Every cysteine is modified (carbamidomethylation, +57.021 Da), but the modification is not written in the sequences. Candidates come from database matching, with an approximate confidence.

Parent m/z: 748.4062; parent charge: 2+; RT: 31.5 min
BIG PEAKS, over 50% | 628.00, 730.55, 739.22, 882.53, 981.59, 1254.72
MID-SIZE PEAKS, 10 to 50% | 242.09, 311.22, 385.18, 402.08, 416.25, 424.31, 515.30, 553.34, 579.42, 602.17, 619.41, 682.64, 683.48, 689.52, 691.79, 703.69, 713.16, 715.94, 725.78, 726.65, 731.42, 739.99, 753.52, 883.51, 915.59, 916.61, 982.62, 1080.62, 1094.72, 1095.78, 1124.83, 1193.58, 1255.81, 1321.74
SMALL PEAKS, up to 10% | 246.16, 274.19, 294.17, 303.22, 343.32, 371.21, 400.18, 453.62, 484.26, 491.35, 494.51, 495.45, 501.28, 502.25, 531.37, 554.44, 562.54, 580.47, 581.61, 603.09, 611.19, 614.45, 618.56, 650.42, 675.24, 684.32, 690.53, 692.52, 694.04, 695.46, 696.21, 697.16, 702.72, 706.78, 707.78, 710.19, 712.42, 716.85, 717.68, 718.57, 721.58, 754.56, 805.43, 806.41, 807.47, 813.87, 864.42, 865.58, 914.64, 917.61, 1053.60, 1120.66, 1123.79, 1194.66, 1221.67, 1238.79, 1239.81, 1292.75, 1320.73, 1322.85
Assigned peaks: 242.09 (b2), 303.22 (y2), 385.18 (b3-NH3), 402.08 (b3), 416.25 (y3), 491.35 (y8++), 515.30 (b4), 553.34 (y4), 554.44 (y4 isotope), 614.45 (b5), 628.00 (y10++), 682.64 (y5), 739.22 (precursor-H2O++), 753.52 (y6), 754.56 (y6 isotope), 882.53 (y7), 883.51 (y7 isotope), 981.59 (y8), 982.62 (y8 isotope), 1080.62 (b9), 1094.72 (y9), 1095.78 (y9 isotope), 1193.58 (b10), 1194.66 (b10 isotope), 1254.72 (y10), 1255.81 (y10 isotope), 1321.74 (b11), 1322.85 (b11 isotope)
Plausible peptides:
1. IQCIVEAEHLKR (0.99)
Modified residues: only the fixed ones
Calculated mass: 1494.7977 Da
Mass error: +0.1 ppm
Protein: Guanylate kinase (gmk, P65219)
Observed mass: 1494.798 Da

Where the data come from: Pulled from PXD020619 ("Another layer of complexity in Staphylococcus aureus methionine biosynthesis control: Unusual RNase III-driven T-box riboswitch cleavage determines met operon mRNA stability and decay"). organism=Staphylococcus aureus subsp. aureus str. Newman. Sample details: strain: Newman; material: cells; medium: chemically defined medium without methionine; treatment: methionine addition after methionine deprivation; dose: 10 mM methionine; time: 60 min after methionine addition; method: Orbitrap Elite, label-free. Proteins were cut into peptides with trypsin. These are CID spectra. Fragments were measured at unit resolution, so match them within 0.5 m/z.